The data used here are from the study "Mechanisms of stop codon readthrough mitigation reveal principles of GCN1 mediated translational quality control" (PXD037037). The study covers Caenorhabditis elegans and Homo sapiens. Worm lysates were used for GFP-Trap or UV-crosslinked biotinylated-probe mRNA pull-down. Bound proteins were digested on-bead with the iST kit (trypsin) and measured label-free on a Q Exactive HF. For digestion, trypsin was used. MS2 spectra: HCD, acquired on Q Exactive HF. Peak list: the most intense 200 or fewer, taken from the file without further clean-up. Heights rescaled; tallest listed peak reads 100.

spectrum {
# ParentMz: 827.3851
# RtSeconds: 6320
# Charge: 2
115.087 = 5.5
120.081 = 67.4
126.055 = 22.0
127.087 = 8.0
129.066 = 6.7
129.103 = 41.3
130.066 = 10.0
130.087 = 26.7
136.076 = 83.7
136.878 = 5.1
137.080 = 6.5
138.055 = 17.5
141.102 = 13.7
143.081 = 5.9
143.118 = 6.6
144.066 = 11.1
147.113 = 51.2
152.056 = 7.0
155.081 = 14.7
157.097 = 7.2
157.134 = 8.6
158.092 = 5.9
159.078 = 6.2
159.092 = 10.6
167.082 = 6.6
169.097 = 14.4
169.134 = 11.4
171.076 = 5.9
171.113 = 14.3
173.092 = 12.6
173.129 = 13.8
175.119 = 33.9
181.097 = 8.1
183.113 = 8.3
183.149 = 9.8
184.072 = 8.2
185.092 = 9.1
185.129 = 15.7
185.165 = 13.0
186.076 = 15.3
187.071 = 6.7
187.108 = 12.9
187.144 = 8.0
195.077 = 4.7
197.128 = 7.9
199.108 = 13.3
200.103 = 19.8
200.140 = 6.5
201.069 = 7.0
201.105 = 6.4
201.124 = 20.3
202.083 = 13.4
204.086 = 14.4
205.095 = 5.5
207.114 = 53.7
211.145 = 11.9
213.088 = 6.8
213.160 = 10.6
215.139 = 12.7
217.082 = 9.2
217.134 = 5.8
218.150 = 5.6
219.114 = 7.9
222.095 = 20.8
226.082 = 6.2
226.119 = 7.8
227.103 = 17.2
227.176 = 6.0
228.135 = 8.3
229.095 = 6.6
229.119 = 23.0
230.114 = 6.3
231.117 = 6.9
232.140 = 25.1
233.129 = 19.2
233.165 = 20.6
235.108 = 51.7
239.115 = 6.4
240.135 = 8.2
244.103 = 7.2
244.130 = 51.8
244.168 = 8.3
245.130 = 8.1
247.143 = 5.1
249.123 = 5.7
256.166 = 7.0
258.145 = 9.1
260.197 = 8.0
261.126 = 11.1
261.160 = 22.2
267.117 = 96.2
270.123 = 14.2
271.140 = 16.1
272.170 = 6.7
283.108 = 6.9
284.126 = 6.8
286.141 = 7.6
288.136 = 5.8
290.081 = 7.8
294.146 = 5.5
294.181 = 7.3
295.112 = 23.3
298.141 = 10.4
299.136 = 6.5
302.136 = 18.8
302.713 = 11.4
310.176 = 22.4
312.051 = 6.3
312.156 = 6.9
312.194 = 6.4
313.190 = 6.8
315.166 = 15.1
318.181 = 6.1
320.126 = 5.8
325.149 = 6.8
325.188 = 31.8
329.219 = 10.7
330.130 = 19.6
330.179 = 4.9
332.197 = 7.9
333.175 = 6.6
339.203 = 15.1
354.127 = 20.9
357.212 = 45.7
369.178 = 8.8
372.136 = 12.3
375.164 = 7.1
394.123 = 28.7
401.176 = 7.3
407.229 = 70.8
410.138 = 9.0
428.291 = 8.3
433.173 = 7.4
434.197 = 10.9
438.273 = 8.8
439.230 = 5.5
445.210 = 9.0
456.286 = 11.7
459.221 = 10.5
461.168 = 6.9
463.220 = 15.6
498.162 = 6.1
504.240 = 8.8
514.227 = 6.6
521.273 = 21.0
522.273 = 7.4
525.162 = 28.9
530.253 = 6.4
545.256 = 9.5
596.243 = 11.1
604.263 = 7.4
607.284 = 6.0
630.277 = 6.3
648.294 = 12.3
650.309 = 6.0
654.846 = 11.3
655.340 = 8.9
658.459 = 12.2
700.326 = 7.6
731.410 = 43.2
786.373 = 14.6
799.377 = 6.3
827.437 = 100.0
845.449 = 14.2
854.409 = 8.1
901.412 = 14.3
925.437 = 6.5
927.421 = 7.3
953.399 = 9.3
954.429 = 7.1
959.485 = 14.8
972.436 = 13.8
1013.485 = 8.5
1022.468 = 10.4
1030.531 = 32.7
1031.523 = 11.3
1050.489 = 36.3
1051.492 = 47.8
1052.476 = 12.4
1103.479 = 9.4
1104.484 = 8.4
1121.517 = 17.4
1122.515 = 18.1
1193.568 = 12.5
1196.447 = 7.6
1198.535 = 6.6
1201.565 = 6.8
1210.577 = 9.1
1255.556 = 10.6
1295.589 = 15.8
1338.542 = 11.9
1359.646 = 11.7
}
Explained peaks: y1-18 129.103 | y1-17 130.087 | immonium Y 136.076 | immonium Y 13C 137.080 | y1 147.113 | a2 267.117 | int(DVA) 286.141 | b2 295.112 | y2 310.176 | int(NPL) 325.188 | int(DDV) 330.130 | int(NPY) 375.164 | int(YDD) 394.123 | y3 407.229 | b3 410.138 | int(NNPL) 439.230 | y4-17 504.240 | y4 521.273 | y4 13C 522.273 | b4 525.162 | y6 731.410 | y7 845.449 | y8 959.485 | y9 1030.531 | y12 1359.646
First choice: MYDDVANNPLNPYK - high
PTMs: none; Molecular formula: C73H108N18O24S; Precursor error: +3.1 ppm; Backbone bonds with an ion: 11 of 13; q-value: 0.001; Observed mass: 1652.756 Da; Termini: one end was not made by the enzyme; Residues whose order the peaks leave open: M1-Y2, P9-L10